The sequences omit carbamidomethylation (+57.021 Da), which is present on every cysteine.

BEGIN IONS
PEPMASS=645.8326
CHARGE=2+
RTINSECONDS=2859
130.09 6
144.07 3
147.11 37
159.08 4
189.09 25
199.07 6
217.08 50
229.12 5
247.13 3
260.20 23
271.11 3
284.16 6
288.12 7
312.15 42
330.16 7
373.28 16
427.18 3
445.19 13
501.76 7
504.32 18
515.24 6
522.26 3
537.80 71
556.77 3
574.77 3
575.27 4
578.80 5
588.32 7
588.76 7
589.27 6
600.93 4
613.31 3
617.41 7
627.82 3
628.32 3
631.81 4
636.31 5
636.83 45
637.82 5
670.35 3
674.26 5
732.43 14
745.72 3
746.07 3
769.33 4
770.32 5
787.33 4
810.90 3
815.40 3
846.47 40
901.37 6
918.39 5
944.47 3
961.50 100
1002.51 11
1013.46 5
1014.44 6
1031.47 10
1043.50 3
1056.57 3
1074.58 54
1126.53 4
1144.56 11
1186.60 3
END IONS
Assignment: DTLDNDIMLIK
Confidence: 99%
Mods: none; Calculated mass: 1289.6537 Da; Precursor mass error: -2.4 ppm; Share of listed intensity explained: 83%; Order taken from the database: none
Peak identities:
y1	147.11
y2	260.20
y3	373.28
y4	504.32
y5	617.41
y6	732.43
y7	846.47
y8	961.50
y9	1074.58
y9^2+	537.80
y10^2+	588.32
b2	217.08
b3	330.16
b4	445.19
b6	674.26
b8	918.39
b9	1031.47
b10	1144.56
y1-NH3	130.09
y8-NH3	944.47
y9-H2O	1056.57
b2-H2O	199.07
b3-H2O	312.15
b4-H2O	427.18
b7-H2O	769.33
b7-NH3	770.32
b9-H2O	1013.46
b9-NH3	1014.44
b10-H2O	1126.53
a2	189.09
parent-H2O^2+	636.83
LD internal	229.12

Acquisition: Sample details: run type: standard. Fragmented using HCD. The peptides are synthetic standards.